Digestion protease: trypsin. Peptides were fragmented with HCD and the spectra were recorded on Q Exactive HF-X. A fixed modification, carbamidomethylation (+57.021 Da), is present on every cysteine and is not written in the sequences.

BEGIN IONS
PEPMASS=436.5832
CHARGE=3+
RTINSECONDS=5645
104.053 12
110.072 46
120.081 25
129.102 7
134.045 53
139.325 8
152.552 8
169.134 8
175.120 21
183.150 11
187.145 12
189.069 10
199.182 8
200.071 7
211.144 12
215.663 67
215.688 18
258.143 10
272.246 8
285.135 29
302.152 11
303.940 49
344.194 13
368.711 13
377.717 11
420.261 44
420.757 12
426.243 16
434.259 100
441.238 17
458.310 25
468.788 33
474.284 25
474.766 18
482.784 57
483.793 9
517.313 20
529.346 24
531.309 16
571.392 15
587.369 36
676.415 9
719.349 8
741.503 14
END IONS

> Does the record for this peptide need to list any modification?
None.

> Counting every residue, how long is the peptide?
The peptide is 11 residues long.

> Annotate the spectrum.
y1 = 134.045, y4 = 441.238, b2 = 285.135, b6^2+ = 377.717, b7^2+ = 434.259, b8^2+ = 482.784, b9^2+ = 531.309, b6-H2O^2+ = 368.711, H immonium = 110.072, F immonium = 120.081

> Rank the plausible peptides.
HFIDKLLPPID
ID confidence: 95%
Likely also present: MGLLAVLR (2+, m/z 436.77): y1 = 175.120, b2 = 189.069, b3 = 302.152, y4 = 458.310, y5 = 571.392, y7 = 741.503